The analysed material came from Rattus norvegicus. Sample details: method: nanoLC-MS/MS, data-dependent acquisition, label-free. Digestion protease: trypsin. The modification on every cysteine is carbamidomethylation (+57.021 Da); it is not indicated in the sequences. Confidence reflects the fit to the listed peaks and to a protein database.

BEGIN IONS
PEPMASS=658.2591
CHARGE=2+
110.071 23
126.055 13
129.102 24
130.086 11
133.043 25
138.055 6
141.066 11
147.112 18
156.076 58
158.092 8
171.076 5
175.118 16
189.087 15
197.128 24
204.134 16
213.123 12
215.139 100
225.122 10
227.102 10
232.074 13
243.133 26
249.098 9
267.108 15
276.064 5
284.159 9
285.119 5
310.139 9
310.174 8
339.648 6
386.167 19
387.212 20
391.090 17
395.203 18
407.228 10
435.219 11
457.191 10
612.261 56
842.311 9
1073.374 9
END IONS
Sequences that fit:
* ELACDDPETEH (firm, 99%)
Mods: only the fixed ones
Elemental formula: C52H78N14O24S
Precursor mass error: +0.2 ppm
Measured neutral mass: 1314.504 Da
Specificity: one end was not made by the enzyme
Order not shown by the fragments: E1-L2, A3-C4, P7-E8
Marked peaks:
Imm-H 110.071
Imm-C(cam) 133.043
y_1 156.076
a_2 215.139
b_2-H2O 225.122
int PE 227.102
int AC 232.074
b_2 243.133
y_2-H2O 267.108
int CD 276.064
y_2 285.119
y_3 386.167
int CDD 391.090
int PETE 457.191
y_5 612.261
y_7 842.311
y_9 1073.374